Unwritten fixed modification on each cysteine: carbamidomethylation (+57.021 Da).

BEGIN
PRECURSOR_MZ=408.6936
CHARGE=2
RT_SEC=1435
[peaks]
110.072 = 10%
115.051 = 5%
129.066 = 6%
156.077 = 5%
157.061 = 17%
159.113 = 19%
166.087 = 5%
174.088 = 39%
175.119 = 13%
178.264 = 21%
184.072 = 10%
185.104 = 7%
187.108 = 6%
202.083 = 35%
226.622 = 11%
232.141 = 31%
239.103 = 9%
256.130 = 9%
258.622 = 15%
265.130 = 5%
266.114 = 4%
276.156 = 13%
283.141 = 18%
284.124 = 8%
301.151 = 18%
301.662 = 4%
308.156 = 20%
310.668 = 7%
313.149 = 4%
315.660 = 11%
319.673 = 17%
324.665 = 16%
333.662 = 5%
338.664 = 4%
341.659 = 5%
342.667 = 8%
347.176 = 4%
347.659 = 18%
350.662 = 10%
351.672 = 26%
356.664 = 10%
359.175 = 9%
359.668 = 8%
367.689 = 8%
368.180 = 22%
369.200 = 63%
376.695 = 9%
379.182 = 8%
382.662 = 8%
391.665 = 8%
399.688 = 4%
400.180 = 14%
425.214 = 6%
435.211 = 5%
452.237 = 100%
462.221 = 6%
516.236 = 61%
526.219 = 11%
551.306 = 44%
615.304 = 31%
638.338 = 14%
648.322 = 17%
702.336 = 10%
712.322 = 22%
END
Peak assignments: 110.07 Imm-H, 159.11 internal SV-CO, 174.09 a2, 175.12 y1, 184.07 b2-H2O, 187.11 internal SV, 202.08 b2, 226.62 y4-CH4SO^2, 232.14 y2, 258.62 y4^2, 276.16 y5-CH4SO^2, 283.14 b3-H2O, 284.12 b3-NH3, 301.15 b3, 308.16 y5^2, 319.67 y6-CH4SO^2, 342.67 y6-H2O^2, 351.67 y6^2, 369.20 y3, 376.70 prec-CH4SO^2, 399.69 prec-H2O^2, 400.18 prec-NH3^2, 452.24 y4-CH4SO, 516.24 y4, 551.31 y5-CH4SO, 615.30 y5, 638.34 y6-CH4SO, 702.34 y6
Leading candidate: NSVM[Oxidation]HGR
ID confidence: near certain
PTMs: oxidation on M4; Formula: C31H53N13O11S; Monoisotopic mass: 815.3708 Da; Mass error: +2.2 ppm; Matched intensity: 67%; Taxon: Rhizobium etli; Order not shown by the fragments: none

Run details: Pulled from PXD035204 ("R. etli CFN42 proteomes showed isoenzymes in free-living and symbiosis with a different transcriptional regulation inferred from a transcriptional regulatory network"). The sample is from Rhizobium etli CFN 42. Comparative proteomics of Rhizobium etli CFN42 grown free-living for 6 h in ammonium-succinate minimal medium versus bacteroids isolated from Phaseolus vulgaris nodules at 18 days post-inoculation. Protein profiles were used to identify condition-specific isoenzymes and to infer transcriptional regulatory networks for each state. The sample: strain: CFN42; material: free-living cells; setting: free-living culture; time: 6 h growth; medium: minimal medium with ammonium chloride and succinate. Protein cleavage by trypsin. Which instrument and fragmentation? LTQ and HCD.